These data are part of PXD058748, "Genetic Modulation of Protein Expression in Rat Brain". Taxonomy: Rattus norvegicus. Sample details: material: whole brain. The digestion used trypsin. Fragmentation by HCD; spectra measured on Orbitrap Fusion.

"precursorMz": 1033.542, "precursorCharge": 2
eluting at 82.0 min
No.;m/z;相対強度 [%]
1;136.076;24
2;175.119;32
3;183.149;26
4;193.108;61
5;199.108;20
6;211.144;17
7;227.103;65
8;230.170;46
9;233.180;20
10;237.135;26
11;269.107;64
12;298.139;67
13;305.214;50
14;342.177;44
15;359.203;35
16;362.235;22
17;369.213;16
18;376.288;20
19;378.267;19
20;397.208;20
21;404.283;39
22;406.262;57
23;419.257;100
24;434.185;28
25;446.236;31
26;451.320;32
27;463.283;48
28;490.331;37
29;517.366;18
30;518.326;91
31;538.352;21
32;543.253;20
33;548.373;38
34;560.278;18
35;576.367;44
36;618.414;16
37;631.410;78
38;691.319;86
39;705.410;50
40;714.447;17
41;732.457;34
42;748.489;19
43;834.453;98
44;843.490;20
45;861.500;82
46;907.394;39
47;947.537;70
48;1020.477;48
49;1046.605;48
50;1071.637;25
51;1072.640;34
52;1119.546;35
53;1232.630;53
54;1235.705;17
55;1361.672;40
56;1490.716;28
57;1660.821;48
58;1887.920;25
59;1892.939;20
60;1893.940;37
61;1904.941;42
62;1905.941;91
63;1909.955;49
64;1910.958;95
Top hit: (tmtpro)-TGLEELVLSEMNSPSR (firm)
Matched intensity: 41%; Bond coverage: 13 of 15; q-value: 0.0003; Protein: GRIP1-associated protein 1 (Gripap1, Q9JHZ4); Location: 639-654; Protein's organism: Rattus norvegicus; Observed mass: 2065.069 Da
What each peak is:
mz,ion
834.453,b5
691.319,y6
947.537,b6
406.262,b1
1232.630,y11
305.214,intact tag
705.410,b4
1660.821,y15
1046.605,b7
1020.477,y9
463.283,b2
576.367,b3
342.177,y3-NH3
1361.672,y12
907.394,y8
548.373,a3
1119.546,y10
359.203,y3
175.119,y1
446.236,y4
1490.716,y13
543.253,y5-NH3
378.267,a1
560.278,y5